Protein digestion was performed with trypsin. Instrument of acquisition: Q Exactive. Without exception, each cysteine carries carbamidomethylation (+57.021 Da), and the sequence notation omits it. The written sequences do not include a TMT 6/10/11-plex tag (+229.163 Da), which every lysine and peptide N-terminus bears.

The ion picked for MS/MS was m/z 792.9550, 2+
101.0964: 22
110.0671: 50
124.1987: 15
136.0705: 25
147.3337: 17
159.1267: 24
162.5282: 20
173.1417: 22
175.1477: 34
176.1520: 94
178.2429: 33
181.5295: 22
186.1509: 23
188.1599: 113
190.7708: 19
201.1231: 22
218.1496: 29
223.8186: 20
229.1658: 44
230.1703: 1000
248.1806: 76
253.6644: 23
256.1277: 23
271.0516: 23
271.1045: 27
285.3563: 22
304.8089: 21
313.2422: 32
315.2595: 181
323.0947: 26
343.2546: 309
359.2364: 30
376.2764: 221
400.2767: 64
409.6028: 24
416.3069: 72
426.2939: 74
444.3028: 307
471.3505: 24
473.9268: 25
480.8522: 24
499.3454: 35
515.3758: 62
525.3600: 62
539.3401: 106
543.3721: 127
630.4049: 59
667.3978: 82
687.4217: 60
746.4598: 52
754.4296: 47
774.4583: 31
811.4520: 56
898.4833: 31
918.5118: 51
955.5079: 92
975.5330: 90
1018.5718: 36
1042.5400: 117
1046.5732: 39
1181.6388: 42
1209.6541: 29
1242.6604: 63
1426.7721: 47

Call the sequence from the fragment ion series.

The neutral mass is 1583.895 Da for the 2+ precursor at m/z 792.9550.

Reading the y ions from the C-terminus, with water plus a proton (19.018) as the start:
y1 376.2764: +357.2586 = K(+229.16)
y2 539.3401: +163.0637 = Y
y? 667.3978: +128.0577 = a gap, perhaps Q, or A + G
y? 754.4296: +87.0318 = S
y? 811.4520: +57.0224 = G
y? 898.4833: +87.0313 = S
y? 955.5079: +57.0246 = G
y? 1042.5400: +87.0321 = S
y? 1242.6604: +200.1204 = a gap, perhaps L/I + S, or T + V
Whole peptide (MH+) minus the last y ion: 342.24 = L/I with the terminal +229.16

From the N-terminus, the b series, with one proton (1.007) as its origin:
b1 343.2546: +342.2473 = L/I with the terminal +229.16
b2 444.3028: +101.0482 = T
b3 543.3721: +99.0693 = V
b4 630.4049: +87.0328 = S
b5 687.4217: +57.0168 = G
b6 774.4583: +87.0366 = S
b8 918.5118: +144.0535 = a gap, perhaps G + S
b9 975.5330: +57.0212 = G
b10 1046.5732: +71.0402 = A
MH+ minus water minus the last b ion: 520.32 = a gap, perhaps K(+229.16) + Y

LTVSGSGSGAYK is the matched peptide, and its calculated mass is 1583.892 Da. The ladders do not distinguish L from I.

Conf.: very strong, 99%
Matched peaks: 230.17 -> intact tag | 343.25 -> b1 | 444.30 -> b2 | 376.28 -> y1 | 315.26 -> a1 | 543.37 -> b3 | 1042.54 -> y9 | 539.34 -> y2 | 955.51 -> y8 | 975.53 -> b9 | 667.40 -> y4 | 426.29 -> b2-H2O | 416.31 -> a2 | 1242.66 -> y11 | 525.36 -> b3-H2O | 515.38 -> a3 | 687.42 -> b5 | 630.40 -> b4 | 811.45 -> y6 | 746.46 -> a6 | 918.51 -> b8 | 754.43 -> y5 | 1046.57 -> b10 | 1018.57 -> a10 | 774.46 -> b6 | 898.48 -> y7 | 201.12 -> TV internal